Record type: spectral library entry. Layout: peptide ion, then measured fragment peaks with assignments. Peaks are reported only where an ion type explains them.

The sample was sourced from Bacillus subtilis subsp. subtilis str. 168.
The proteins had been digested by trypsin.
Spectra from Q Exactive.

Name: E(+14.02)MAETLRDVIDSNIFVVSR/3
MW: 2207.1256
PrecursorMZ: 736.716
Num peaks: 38
102.055 4 Imm-E
116.071 14 a1
120.081 14 Imm-F
175.119 11 y1
201.087 6 int AE
202.083 3 int SN
245.125 6 y2-NH3
247.112 23 a2
247.143 4 int FV
257.095 16 b2-H2O
262.151 6 y2
275.105 7 b2
328.133 8 b3-H2O
344.195 2 y3-NH3
361.220 16 y3
460.288 23 y4
521.254 3 b9-H2O^2
607.358 69 y5
635.311 5 b11-H2O^2
720.448 13 y6
816.960 3 y14^2
834.487 6 y7
858.979 3 y15-NH3^2
867.489 10 y15^2
921.516 16 y8
923.496 4 y16-NH3^2
942.436 13 b8-H2O
960.448 3 b8
1033.039 8 y18^2
1036.556 13 y9
1041.499 4 b9-H2O
1059.518 4 b9
1149.635 3 y10
1470.677 3 b13-H2O
1488.709 3 b13
1862.998 17 y16
1917.003 20 y17-NH3
1934.036 100 y17
Reliability: 0.90